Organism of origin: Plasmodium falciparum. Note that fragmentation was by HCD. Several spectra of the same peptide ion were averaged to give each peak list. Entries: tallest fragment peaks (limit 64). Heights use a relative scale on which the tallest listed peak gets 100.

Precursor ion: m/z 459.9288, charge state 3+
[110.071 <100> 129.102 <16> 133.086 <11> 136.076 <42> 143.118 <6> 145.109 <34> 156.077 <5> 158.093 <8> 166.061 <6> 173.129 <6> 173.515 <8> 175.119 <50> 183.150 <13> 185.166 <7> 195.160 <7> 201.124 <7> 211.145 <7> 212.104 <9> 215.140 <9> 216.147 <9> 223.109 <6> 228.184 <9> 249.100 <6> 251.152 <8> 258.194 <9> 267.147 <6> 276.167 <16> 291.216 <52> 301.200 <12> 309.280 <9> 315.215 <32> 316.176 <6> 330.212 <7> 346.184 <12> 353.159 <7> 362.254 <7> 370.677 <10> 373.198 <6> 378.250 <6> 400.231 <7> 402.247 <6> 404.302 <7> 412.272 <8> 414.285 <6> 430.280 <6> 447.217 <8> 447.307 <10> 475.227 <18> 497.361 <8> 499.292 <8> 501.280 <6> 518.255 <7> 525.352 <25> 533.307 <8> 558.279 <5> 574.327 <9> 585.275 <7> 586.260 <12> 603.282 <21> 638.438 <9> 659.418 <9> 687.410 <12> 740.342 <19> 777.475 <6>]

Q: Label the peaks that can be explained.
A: 175.119 [y1+], 346.184 [y3+], 475.227 [y4+], 603.282 [y5+], 740.342 [y6+], 370.677 [y6++], 216.147 [b1+], 315.215 [b2+], 412.272 [b3+], 525.352 [b4+], 638.438 [b5+], 158.093 [y1-NH3+], 585.275 [y5-H2O+], 586.260 [y5-NH3+], 497.361 [a4+], 183.150 [internal PL-CO], 211.145 [internal PL], 251.152 [internal IH], 110.071 [Imm-H], 145.109 [tag ion]

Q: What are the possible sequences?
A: (itraq4)-AVPLIHQEGNR
Estimated probability: 99%
Other candidates: -